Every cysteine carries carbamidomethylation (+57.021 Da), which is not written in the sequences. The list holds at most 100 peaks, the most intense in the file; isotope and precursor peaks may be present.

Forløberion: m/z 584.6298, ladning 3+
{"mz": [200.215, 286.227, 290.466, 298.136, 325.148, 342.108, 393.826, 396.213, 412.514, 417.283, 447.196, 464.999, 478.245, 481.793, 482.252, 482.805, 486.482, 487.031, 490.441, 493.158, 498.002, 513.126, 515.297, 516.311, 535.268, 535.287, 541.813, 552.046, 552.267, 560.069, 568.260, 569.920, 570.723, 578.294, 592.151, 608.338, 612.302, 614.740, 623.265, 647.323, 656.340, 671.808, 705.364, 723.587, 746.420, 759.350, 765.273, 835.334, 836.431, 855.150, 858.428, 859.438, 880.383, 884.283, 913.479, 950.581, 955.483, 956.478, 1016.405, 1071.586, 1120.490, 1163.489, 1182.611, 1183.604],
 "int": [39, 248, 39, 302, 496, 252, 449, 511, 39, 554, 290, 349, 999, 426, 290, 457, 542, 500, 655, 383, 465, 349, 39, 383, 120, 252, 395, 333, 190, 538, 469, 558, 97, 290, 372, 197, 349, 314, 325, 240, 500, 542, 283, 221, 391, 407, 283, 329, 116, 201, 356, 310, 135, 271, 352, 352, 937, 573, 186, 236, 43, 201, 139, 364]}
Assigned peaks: 298.14 y4-NH3(2+) | 325.15 b4-H2O | 478.25 y7(2+) | 552.27 b6-H2O | 612.30 y4 | 647.32 y11-NH3(2+) | 705.36 y12(2+) | 759.35 y5 | 858.43 y6 | 859.44 y6 iso1 | 955.48 y7 | 956.48 y7 iso1 | 1182.61 y10
Match: SGPTVQGGLPVFHWNR
Confidence: 90%
Mods: none; Formula: C80H118N24O21; Precursor error: -13.0 ppm; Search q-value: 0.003; Observed mass: 1750.868 Da; Peptide ends: one end was not made by the enzyme

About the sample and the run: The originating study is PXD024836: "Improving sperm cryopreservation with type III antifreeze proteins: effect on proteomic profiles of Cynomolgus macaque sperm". Sample conditions: organism: Macaca fascicularis; material: sperm. The peptides result from digestion with trypsin. The spectra were recorded on timsTOF Pro.